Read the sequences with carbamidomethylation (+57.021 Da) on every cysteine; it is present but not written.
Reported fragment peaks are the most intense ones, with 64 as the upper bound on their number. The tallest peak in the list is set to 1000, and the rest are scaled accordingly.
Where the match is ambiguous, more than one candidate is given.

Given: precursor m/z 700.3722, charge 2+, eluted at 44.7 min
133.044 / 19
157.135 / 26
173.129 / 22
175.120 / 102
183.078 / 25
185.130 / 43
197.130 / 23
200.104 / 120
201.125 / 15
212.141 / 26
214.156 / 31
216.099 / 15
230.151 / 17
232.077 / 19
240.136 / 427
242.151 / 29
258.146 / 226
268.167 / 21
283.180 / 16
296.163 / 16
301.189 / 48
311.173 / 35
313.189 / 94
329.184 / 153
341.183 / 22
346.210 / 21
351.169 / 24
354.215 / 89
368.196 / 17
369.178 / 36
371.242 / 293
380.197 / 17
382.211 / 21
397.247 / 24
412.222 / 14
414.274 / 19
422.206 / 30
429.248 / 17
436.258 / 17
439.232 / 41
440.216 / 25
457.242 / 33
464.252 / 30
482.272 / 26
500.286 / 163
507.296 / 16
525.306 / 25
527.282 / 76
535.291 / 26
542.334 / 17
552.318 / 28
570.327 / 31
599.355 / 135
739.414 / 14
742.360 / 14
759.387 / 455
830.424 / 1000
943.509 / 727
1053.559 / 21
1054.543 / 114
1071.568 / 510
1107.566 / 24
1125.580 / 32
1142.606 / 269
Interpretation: GSLAQLACVEPVR [0.99]
Modifications: only the fixed ones | Calculated monoisotopic mass: 1398.7289 Da | Matched intensity: 92% | Measured neutral mass: 1398.730 Da | Specificity: one end was not made by the enzyme | Residues the ladder does not order: G1-L3, P11-V12
Explained peaks: 175.120 y(1) +R | 371.242 y(3) +PV | 500.286 y(4) +E | 599.355 y(5) +V | 759.387 y(6) +C | 380.197 y(6)^2 | 830.424 y(7) +A | 943.509 y(8) +L | 1071.568 y(9) +Q | 1142.606 y(10) +A | 258.146 b(3) +GSL | 329.184 b(4) +A | 457.242 b(5) +Q | 570.327 b(6) +L | 354.215 y(3)-NH3 | 482.272 y(4)-H2O | 742.360 y(6)-NH3 | 1053.559 y(9)-H2O | 1054.543 y(9)-NH3 | 527.282 y(9)-H2O^2 | 1125.580 y(10)-NH3 | 240.136 b(3)-H2O | 311.173 b(4)-H2O | 439.232 b(5)-H2O | 440.216 b(5)-NH3 | 552.318 b(6)-H2O | 230.151 a(3) | 301.189 a(4) | 429.248 a(5) | 542.334 a(6) | 157.135 internal LA-CO | 173.129 internal SL-CO | 185.130 internal LA | 197.130 internal PV | 200.104 internal AQ | 201.125 internal SL | 214.156 internal QL-CO | 232.077 internal AC | 242.151 internal QL | 313.189 internal LAQ | 133.044 imm C(cam)

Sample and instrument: The peptides result from digestion with trypsin. Spectra were recorded on Orbitrap Exploris 480 using HCD fragmentation.